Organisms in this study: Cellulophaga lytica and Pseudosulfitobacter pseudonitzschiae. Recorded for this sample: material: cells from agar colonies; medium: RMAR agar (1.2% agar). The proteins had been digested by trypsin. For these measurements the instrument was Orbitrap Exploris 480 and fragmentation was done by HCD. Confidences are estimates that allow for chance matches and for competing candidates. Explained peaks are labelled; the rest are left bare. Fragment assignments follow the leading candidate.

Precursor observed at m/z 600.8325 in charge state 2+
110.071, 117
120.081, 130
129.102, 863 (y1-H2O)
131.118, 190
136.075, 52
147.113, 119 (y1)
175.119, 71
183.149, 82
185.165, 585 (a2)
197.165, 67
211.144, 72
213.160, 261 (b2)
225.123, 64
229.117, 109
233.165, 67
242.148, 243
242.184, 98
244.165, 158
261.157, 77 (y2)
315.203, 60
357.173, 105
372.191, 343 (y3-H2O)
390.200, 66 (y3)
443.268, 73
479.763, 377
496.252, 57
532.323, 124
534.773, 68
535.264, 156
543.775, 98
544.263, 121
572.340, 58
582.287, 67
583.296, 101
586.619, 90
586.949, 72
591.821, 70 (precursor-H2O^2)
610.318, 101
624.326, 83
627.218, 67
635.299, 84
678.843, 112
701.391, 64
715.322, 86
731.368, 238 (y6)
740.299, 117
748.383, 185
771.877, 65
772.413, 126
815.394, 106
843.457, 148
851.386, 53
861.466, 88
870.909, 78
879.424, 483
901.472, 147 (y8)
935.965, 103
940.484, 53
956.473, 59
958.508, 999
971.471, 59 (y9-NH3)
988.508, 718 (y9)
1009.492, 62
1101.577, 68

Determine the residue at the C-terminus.
Lysine (K).

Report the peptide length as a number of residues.
Residue count: 11.

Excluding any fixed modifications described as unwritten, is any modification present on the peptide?
Negative.

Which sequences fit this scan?
VLSGINNIENK (99%)

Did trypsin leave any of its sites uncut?
Missed cleavages: none.

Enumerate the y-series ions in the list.
y1, y2, y3, y6, y8 and y9.

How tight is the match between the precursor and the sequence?
Referenced to the computed m/z of 600.8328, the error is -0.5 ppm.